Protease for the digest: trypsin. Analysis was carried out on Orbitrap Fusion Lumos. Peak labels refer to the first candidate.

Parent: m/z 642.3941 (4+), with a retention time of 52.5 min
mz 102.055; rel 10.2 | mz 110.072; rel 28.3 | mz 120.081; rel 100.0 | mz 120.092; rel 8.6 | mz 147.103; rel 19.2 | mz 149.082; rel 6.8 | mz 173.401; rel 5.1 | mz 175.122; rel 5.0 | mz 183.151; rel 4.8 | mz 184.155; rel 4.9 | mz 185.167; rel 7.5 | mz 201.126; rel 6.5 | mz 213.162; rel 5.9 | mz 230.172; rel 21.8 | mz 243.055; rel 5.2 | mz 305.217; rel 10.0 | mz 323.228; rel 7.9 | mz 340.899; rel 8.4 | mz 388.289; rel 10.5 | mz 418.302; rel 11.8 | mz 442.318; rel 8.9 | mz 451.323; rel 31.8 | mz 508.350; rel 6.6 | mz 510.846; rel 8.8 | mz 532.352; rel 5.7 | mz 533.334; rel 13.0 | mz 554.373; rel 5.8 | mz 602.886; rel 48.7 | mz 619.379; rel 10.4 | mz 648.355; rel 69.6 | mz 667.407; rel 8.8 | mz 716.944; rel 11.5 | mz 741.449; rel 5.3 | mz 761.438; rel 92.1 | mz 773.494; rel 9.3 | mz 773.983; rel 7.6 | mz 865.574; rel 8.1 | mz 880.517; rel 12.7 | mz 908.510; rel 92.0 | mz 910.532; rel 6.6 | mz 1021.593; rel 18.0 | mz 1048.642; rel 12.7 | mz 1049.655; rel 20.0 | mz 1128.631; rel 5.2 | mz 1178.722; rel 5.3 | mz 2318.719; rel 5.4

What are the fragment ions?
120.081 → imm. F
761.438 → b(4)
908.510 → b(5)
648.355 → b(3)
602.886 → y(5)^2+
451.323 → y(1)
110.072 → imm. H
1021.593 → b(6)
533.334 → b(2)
880.517 → a(5)
418.302 → b(1)
716.944 → y(7)^2+
102.055 → imm. E
305.217 → tag ion
773.494 → y(8)^2+
442.318 → y(2)^2+
510.846 → y(3)^2+
667.407 → y(6)^2+
340.899 → y(3)^3+
185.167 → LV-CO internal
213.162 → LV internal

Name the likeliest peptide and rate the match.
1. [+304.2071]-LDDLFILVEPSHK[+304.2071]K[+304.2071] | 0.99